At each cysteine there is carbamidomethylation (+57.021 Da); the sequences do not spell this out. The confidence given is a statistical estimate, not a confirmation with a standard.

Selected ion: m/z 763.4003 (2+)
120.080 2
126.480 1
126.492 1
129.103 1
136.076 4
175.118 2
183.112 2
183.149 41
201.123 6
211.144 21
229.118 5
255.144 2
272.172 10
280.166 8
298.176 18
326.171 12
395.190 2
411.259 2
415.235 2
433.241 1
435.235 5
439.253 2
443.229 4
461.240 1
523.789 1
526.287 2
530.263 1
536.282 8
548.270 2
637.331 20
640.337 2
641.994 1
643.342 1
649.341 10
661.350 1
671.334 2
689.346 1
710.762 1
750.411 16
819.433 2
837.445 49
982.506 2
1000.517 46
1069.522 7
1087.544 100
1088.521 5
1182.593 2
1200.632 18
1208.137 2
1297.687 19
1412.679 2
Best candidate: IDPLSYSLTTYPR, probability 0.99
Bonds covered: 12 of 12
Protein match: SGNH hydrolase-type esterase domain-containing protein (SMACR_02905, A0A8S8ZKB3)
Observed mass: 1524.786 Da
Residues the ladder does not order: none
Peak assignments: 1087.544 is y9; 837.445 is y7; 1000.517 is y8; 183.149 is int PL-CO; 211.144 is int PL; 637.331 is y5; 1297.687 is y11; 1200.632 is y10; 298.176 is a3; 750.411 is y6; 326.171 is b3; 272.172 is y2; 649.341 is y11++; 536.282 is y4; 1069.522 is y9-H2O; 201.123 is a2; 229.118 is b2; 435.235 is y3; 136.076 is imm(Y); 1412.679 is y12; 640.337 is y11-H2O++; 255.144 is y2-NH3; 411.259 is a4; 526.287 is b5; 1182.593 is y10-H2O; 175.118 is y1; 982.506 is y8-H2O; 819.433 is y7-H2O; 548.270 is int PLSYS; 671.334 is b6-H2O; 439.253 is b4; 661.350 is a6; 461.240 is int PLSY; 689.346 is b6

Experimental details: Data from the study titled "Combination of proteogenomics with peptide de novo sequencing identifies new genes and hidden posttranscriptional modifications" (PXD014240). This one is from Sordaria macrospora. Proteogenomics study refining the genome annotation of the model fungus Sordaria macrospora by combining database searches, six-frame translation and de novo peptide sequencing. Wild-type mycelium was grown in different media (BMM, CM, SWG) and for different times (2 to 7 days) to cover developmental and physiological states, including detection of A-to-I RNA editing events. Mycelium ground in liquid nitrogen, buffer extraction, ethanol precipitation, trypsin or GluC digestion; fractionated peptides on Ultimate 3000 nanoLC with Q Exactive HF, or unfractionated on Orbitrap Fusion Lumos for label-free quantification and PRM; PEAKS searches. Conditions of this sample: strain: R19027 (wild type); genotype: wild type; genome: PRJNA391581; material: mycelium; time: 7 days; medium: BMM liquid medium; method: trypsin digestion, pH 8. Protein digestion was performed with trypsin.